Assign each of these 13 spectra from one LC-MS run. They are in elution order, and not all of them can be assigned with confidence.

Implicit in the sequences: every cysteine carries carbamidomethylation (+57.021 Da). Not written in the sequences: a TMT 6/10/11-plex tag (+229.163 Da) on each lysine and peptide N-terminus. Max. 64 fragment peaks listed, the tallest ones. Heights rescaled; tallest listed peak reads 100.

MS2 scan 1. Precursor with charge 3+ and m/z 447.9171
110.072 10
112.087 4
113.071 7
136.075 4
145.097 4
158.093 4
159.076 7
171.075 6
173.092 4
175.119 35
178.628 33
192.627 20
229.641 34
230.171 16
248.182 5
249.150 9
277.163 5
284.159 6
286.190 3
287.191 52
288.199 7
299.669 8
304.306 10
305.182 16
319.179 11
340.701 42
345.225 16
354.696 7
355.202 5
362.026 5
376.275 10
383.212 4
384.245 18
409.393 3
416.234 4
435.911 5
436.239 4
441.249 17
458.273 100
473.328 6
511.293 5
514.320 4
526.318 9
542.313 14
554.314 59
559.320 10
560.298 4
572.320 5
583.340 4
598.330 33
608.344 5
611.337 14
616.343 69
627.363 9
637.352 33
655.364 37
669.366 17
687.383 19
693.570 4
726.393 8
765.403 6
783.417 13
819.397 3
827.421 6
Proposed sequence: GPP[Oxidation]GTAGTP[Oxidation]GLR
Chance of being right: 0.75
Also possible: something else (0.25)
Fragment assignments:
m/z 175.119: y1 +R
m/z 345.225: y3 +GL
m/z 458.273: y4 +P[Oxidation]
m/z 229.641: y4++
m/z 559.320: y5 +T
m/z 616.343: y6 +G
m/z 687.383: y7 +A
m/z 287.191: b1 +G
m/z 384.245: b2 +P
m/z 554.314: b4 +P[Oxidation]G
m/z 655.364: b5 +T
m/z 726.393: b6 +A
m/z 783.417: b7 +G
m/z 158.093: y1-NH3
m/z 441.249: y4-NH3
m/z 598.330: y6-H2O
m/z 299.669: y6-H2O++
m/z 669.366: y7-H2O
m/z 637.352: b5-H2O
m/z 765.403: b7-H2O
m/z 526.318: a4
m/z 627.363: a5
m/z 145.097: internal-TA-CO
m/z 159.076: internal-GT
m/z 171.075: internal-P[Oxidation]G
m/z 173.092: internal-TA
m/z 284.159: internal-P[Oxidation]GL
m/z 112.087: R-NH3 immonium
m/z 230.171: whole tag

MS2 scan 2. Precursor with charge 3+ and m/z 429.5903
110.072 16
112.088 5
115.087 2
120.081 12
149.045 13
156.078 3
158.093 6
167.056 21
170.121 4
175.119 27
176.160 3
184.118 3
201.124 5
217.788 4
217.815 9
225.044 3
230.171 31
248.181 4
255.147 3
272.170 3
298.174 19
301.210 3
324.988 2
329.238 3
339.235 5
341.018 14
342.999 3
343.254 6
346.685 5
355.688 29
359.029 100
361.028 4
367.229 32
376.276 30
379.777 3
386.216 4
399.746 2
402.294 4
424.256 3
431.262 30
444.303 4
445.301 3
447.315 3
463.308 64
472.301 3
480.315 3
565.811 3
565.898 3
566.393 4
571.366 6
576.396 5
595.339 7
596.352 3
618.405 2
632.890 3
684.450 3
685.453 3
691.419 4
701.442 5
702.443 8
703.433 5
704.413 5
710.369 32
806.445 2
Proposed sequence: HLDDISK via the M+1 peak
Chance of being right: 0.99
Also possible: -
Fragment assignments:
m/z 376.276: y1 +K
m/z 463.308: y2 +S
m/z 576.396: y3 +I
m/z 691.419: y4 +D
m/z 806.445: y5 +D
m/z 367.229: b1 +H
m/z 184.118: b1++
m/z 480.315: b2 +L
m/z 595.339: b3 +D
m/z 298.174: b3++
m/z 710.369: b4 +D
m/z 355.688: b4++
m/z 445.301: y2-H2O
m/z 346.685: b4-H2O++
m/z 339.235: a1
m/z 110.072: H immonium
m/z 230.171: whole tag

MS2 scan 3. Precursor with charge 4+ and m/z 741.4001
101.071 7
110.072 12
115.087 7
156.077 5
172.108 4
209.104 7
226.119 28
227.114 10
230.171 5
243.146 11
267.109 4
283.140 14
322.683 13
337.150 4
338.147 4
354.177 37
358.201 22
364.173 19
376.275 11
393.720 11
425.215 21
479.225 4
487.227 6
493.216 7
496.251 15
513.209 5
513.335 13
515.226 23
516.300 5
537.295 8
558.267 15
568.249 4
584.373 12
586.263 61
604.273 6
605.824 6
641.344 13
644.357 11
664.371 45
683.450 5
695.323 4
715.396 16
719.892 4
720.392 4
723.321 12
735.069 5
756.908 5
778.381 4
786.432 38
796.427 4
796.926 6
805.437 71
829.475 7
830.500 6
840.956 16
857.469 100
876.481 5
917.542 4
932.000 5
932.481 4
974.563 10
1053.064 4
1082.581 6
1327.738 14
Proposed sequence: ASQQAAAPQQAAPGQPQQGSFVAHK via the M+1 peak
Chance of being right: 0.99
Also possible: -
Fragment assignments:
m/z 376.275: y1 +K
m/z 513.335: y2 +H
m/z 584.373: y3 +A
m/z 917.542: y6 +SFV
m/z 974.563: y7 +G
m/z 1327.738: y10 +PQQ
m/z 664.371: y10++
m/z 756.908: y12++ +GQ
m/z 805.437: y13++ +P
m/z 537.295: y13+++
m/z 840.956: y14++ +A
m/z 876.481: y15++ +A
m/z 1053.064: y18++ +PQQ
m/z 516.300: b3 +ASQ
m/z 644.357: b4 +Q
m/z 715.396: b5 +A
m/z 786.432: b6 +A
m/z 857.469: b7 +A
m/z 1082.581: b9 +PQ
m/z 719.892: y11-NH3++
m/z 796.427: y13-H2O++
m/z 796.926: y13-NH3++
m/z 932.000: y16-NH3++
m/z 829.475: a7
m/z 209.104: internal-AH
m/z 226.119: internal-PQ
m/z 283.140: internal-PGQ
m/z 354.177: internal-PQQ
m/z 425.215: internal-APQQ
m/z 496.251: internal-PQQAA
m/z 101.071: Q immonium
m/z 110.072: H immonium
m/z 230.171: whole tag
m/z 720.392: y11-NH3++ iso1

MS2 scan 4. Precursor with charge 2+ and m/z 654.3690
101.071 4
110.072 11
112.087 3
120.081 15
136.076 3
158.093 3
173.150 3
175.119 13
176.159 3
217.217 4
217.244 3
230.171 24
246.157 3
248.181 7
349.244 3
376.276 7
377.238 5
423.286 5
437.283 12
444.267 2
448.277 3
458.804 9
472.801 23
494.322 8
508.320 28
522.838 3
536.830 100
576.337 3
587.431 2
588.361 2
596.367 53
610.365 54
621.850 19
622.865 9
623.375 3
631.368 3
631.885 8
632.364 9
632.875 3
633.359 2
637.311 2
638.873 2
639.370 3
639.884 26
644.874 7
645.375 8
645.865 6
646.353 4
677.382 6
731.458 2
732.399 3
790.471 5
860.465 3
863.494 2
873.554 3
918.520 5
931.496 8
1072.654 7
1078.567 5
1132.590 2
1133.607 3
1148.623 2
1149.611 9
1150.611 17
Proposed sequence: FAQTLQQSR
Chance of being right: 0.90
Also possible: -
Fragment assignments:
m/z 175.119: y1 +R
m/z 732.399: y6
m/z 860.465: y7 +Q
m/z 931.496: y8 +A
m/z 377.238: b1 +F
m/z 448.277: b2 +A
m/z 576.337: b3 +Q
m/z 677.382: b4 +T
m/z 790.471: b5 +L
m/z 918.520: b6 +Q
m/z 1133.607: b8 +QS
m/z 158.093: y1-NH3
m/z 349.244: a1
m/z 101.071: Q immonium
m/z 112.087: R-NH3 immonium
m/z 120.081: F immonium
m/z 230.171: whole tag

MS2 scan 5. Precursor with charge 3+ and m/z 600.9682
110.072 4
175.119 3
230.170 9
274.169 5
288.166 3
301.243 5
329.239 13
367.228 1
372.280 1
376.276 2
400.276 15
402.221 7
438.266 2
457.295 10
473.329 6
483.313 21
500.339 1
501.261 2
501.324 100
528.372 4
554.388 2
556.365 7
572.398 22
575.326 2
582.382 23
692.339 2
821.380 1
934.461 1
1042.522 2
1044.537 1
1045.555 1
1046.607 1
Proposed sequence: HAHLDIEAFTM[Oxidation]DR
Chance of being right: 0.65
Also possible: something else (0.35)
Fragment assignments:
m/z 175.119: y1 +R
m/z 367.228: b1 +H
m/z 438.266: b2 +A
m/z 575.326: b3 +H
m/z 288.166: b3++
m/z 402.221: b5++ +LD
m/z 1045.555: b7 +IE
m/z 692.339: y6-CH4SO
m/z 821.380: y7-CH4SO
m/z 934.461: y8-CH4SO
m/z 110.072: H immonium
m/z 230.170: whole tag

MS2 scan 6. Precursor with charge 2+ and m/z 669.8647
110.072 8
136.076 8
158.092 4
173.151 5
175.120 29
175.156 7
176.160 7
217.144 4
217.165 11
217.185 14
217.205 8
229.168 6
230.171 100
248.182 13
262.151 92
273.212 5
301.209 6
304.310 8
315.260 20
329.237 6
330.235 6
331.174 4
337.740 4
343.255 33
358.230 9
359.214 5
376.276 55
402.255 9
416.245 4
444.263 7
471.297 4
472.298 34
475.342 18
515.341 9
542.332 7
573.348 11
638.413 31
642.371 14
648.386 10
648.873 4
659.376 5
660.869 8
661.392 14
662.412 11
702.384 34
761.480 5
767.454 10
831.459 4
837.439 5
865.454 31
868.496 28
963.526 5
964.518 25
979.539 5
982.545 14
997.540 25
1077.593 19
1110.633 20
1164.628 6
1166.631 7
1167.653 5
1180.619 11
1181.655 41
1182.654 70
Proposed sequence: ATLFVSNN[Deamidated]SR
Chance of being right: 0.95
Also possible: -
Fragment assignments:
m/z 175.120: y1 +R
m/z 262.151: y2 +S
m/z 301.209: b1 +A
m/z 402.255: b2 +T
m/z 515.341: b3 +L
m/z 662.412: b4 +F
m/z 761.480: b5 +V
m/z 1077.593: b8 +SNN[Deamidated]
m/z 1164.628: b9 +S
m/z 158.092: y1-NH3
m/z 273.212: a1
m/z 660.869: p-H2O++
m/z 230.171: whole tag

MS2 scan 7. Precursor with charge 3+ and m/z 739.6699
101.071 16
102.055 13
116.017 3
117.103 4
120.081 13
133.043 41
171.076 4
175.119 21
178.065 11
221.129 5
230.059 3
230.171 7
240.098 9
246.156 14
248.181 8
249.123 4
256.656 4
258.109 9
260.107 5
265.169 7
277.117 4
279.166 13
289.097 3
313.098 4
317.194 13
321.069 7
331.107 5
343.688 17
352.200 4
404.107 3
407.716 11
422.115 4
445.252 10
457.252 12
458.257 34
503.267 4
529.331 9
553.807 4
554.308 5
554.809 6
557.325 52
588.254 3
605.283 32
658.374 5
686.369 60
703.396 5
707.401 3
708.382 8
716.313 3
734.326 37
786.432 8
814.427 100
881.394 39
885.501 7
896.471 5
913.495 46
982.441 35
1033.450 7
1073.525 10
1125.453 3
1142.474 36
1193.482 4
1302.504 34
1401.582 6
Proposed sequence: NNVEQVCCTFECQAAR via the M+2 peak
Chance of being right: 0.99
Also possible: -
Fragment assignments:
m/z 175.119: y1 +R
m/z 246.156: y2 +A
m/z 317.194: y3 +A
m/z 445.252: y4 +Q
m/z 605.283: y5 +C
m/z 734.326: y6 +E
m/z 881.394: y7 +F
m/z 982.441: y8 +T
m/z 1142.474: y9 +C
m/z 1302.504: y10 +C
m/z 1401.582: y11 +V
m/z 458.257: b2 +NN
m/z 557.325: b3 +V
m/z 686.369: b4 +E
m/z 814.427: b5 +Q
m/z 913.495: b6 +V
m/z 1073.525: b7 +C
m/z 588.254: y5-NH3
m/z 716.313: y6-H2O
m/z 1125.453: y9-NH3
m/z 896.471: b6-NH3
m/z 529.331: a3
m/z 658.374: a4
m/z 786.432: a5
m/z 885.501: a6
m/z 221.129: internal-TF-CO
m/z 240.098: internal-EQ-H2O
m/z 249.123: internal-TF
m/z 258.109: internal-EQ
m/z 260.107: internal-VC
m/z 277.117: internal-FE
m/z 289.097: internal-CQ
m/z 321.069: internal-CC
m/z 404.107: internal-CCT-H2O
m/z 422.115: internal-CCT
m/z 101.071: Q immonium
m/z 102.055: E immonium
m/z 120.081: F immonium
m/z 133.043: C(cam) immonium
m/z 230.171: whole tag

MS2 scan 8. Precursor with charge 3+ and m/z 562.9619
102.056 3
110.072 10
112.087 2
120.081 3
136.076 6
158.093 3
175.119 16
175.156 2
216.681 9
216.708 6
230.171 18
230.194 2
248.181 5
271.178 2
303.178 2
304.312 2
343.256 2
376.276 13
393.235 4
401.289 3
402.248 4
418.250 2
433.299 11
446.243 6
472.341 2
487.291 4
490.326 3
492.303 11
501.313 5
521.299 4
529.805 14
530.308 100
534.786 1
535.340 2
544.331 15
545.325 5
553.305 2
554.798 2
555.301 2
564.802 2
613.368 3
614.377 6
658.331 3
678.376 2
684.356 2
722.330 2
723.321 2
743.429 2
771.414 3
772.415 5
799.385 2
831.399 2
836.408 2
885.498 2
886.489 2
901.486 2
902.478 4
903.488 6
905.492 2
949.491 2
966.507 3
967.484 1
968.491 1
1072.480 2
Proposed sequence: QYYDGSEIVVAGR via the M+1 peak
Chance of being right: 0.90
Also possible: -
Fragment assignments:
m/z 175.119: y1 +R
m/z 303.178: y3 +AG
m/z 402.248: y4 +V
m/z 501.313: y5 +V
m/z 521.299: b2 +QY
m/z 684.356: b3 +Y
m/z 799.385: b4 +D
m/z 1072.480: b7 +GSE
m/z 158.093: y1-NH3
m/z 102.056: E immonium
m/z 112.087: R-NH3 immonium
m/z 136.076: Y immonium
m/z 230.171: whole tag

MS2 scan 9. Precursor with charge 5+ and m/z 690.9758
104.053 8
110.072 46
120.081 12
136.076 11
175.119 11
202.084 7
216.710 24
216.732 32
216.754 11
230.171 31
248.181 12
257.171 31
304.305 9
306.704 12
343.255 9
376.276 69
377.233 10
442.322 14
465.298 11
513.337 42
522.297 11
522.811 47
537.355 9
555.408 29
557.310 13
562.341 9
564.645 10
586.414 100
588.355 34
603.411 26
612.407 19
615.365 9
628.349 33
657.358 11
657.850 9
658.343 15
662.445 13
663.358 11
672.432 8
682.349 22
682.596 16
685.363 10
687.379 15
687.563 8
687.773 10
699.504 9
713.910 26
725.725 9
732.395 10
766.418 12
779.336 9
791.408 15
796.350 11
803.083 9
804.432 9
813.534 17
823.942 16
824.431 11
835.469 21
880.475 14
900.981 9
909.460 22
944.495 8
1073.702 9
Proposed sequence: KVQDDPDGLHQLDGTPLTAEDIVHK and a sodium ion in place of a proton (+21.982 Da), position not fixed by the fragments
Chance of being right: 0.90
Also possible: -
Fragment assignments:
m/z 376.276: y1 +K
m/z 513.337: y2 +H
m/z 257.171: y2++
m/z 612.407: y3 +V
m/z 306.704: y3++
m/z 687.379: y10++
m/z 766.418: y12++ +GT
m/z 823.942: y13++ +D
m/z 880.475: y14++ +L
m/z 944.495: y15++ +Q
m/z 732.395: y18+++ +GLH
m/z 803.083: y20+++ +PD
m/z 465.298: b4++
m/z 522.811: b5++ +D
m/z 657.358: b8++ +PDG
m/z 713.910: b9++ +L
m/z 564.645: b11+++ +HQ
m/z 725.725: b16+++
m/z 909.460: b21+++
m/z 687.563: p-NH3^5
m/z 110.072: H immonium
m/z 230.171: whole tag

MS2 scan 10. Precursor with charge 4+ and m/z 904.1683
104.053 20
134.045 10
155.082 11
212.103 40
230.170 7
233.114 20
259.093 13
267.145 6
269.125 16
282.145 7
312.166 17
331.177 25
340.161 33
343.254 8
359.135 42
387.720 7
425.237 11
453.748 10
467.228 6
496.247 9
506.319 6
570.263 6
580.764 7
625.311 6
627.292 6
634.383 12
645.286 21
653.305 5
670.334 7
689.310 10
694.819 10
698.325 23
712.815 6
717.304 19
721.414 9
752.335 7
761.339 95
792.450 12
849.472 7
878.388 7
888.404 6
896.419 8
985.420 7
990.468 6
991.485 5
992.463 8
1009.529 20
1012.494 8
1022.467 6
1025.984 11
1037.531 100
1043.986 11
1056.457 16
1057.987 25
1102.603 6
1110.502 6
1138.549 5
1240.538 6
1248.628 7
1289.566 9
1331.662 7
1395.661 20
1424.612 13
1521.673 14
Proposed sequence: LYQSAGGMPGGM[Oxidation]PGGFPGGGAPPSGGASSGPTIEEVD, carrying a sodium ion in place of a proton (+21.982 Da) at an undetermined site
Chance of being right: 0.25
Also possible: LYQSAGGMP[Oxidation]GGMPGGFPGGGAPPSGGASSGPTIEEVD and a sodium ion in place of a proton (+21.982 Da), position not fixed by the fragments (0.10); something else (0.65)
Too few site-determining ions to place the modification firmly.
Fragment assignments, taking the likeliest candidate:
m/z 134.045: y1 +D
m/z 233.114: y2 +V
m/z 1240.538: y13
m/z 1424.612: y15 +PS
m/z 1521.673: y16 +P
m/z 343.254: b1 +L
m/z 506.319: b2 +Y
m/z 634.383: b3 +Q
m/z 721.414: b4 +S
m/z 792.450: b5 +A
m/z 849.472: b6 +G
m/z 1037.531: b8 +GM
m/z 1248.628: b11 +PGG
m/z 1395.661: b12 +M[Oxidation]
m/z 1331.662: b12-CH4SO
m/z 212.103: internal-PGG
m/z 269.125: internal-PGGG
m/z 282.145: internal-PPS
m/z 340.161: internal-PGGGA
m/z 467.228: internal-PPSGGA
m/z 104.053: M immonium
m/z 230.170: whole tag

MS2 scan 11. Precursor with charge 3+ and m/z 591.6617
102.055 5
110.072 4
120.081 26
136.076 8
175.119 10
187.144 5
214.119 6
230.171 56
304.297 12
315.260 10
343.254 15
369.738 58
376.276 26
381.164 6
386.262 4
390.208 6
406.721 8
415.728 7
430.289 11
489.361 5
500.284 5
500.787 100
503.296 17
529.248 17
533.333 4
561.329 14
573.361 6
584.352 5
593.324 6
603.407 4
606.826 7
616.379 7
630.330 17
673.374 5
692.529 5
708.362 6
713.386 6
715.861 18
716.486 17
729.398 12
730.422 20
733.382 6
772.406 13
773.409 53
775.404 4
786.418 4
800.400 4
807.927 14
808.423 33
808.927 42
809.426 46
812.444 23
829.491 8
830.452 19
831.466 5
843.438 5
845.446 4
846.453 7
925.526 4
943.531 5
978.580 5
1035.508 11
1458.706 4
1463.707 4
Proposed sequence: ISMPDFDLNLK + a sodium ion in place of a proton (+21.982 Da) (site open)
Chance of being right: 0.90
Also possible: -
Fragment assignments:
m/z 376.276: y1 +K
m/z 489.361: y2 +L
m/z 603.407: y3 +N
m/z 716.486: y4 +L
m/z 500.787: y6++ +FD[Cation:Na]
m/z 606.826: y8++ +PD
m/z 715.861: y10++ +SM
m/z 343.254: b1 +I
m/z 430.289: b2 +S
m/z 561.329: b3 +M
m/z 773.409: b5 +PD
m/z 315.260: a1
m/z 533.333: a3
m/z 120.081: F immonium
m/z 230.171: whole tag

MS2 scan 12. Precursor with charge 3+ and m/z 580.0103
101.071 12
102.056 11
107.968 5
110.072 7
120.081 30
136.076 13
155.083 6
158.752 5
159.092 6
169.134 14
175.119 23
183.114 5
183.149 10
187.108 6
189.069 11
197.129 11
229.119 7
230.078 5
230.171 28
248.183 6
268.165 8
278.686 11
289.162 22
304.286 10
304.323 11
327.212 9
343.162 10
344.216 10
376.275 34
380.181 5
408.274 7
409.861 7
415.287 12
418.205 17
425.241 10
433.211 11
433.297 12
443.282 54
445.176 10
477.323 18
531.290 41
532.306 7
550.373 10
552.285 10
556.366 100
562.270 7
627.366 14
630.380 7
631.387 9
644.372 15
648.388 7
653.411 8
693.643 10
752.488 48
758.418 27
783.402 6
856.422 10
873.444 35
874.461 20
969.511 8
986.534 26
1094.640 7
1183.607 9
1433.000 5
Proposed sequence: NVLPVLN[Deamidated]NLLENR
Chance of being right: 0.90
Also possible: NVLPVLNN[Deamidated]LLENR (0.05)
Too few site-determining ions to place the modification firmly.
Fragment assignments, taking the likeliest candidate:
m/z 175.119: y1 +R
m/z 289.162: y2 +N
m/z 418.205: y3 +E
m/z 531.290: y4 +L
m/z 644.372: y5 +L
m/z 758.418: y6 +N
m/z 873.444: y7 +N[Deamidated]
m/z 986.534: y8 +L
m/z 344.216: b1 +N
m/z 443.282: b2 +V
m/z 556.366: b3 +L
m/z 752.488: b5 +PV
m/z 1094.640: b8 +LN[Deamidated]N
m/z 856.422: y7-NH3
m/z 969.511: y8-NH3
m/z 415.287: a2
m/z 169.134: internal-PV-CO
m/z 197.129: internal-PV
m/z 229.119: internal-LN[Deamidated]
m/z 230.078: internal-N[Deamidated]N
m/z 343.162: internal-LN[Deamidated]N
m/z 425.241: internal-PVLN[Deamidated]
m/z 102.056: E immonium
m/z 230.171: whole tag

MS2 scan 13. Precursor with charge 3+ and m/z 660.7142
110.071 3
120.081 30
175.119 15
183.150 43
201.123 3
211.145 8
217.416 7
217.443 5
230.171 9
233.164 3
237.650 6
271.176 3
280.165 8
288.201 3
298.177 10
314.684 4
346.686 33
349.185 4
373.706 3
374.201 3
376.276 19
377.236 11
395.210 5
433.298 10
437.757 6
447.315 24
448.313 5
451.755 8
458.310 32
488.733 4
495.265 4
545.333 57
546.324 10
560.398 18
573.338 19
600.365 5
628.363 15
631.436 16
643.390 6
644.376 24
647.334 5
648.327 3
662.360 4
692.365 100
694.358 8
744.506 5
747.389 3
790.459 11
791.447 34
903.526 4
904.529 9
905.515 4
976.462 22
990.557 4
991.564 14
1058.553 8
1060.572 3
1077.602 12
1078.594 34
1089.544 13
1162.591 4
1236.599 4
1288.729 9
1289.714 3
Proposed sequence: TAMN[Deamidated]VNDLFLAIAK
Chance of being right: 0.70
Also possible: TAMNVN[Deamidated]DLFLAIAK (0.15)
Too few site-determining ions to place the modification firmly.
Fragment assignments, taking the likeliest candidate:
m/z 376.276: y1 +K
m/z 447.315: y2 +A
m/z 560.398: y3 +I
m/z 631.436: y4 +A
m/z 744.506: y5 +L
m/z 648.327: b4
m/z 747.389: b5 +V
m/z 976.462: b7 +ND
m/z 1089.544: b8 +L
m/z 1236.599: b9 +F
m/z 120.081: F immonium
m/z 230.171: whole tag

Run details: Organism: Rattus norvegicus. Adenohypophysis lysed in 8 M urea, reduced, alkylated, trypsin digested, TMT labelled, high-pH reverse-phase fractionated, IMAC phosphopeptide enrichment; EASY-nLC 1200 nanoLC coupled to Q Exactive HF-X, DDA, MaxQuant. The protein sample was treated with trypsin for digestion. Ion dissociation was performed by HCD.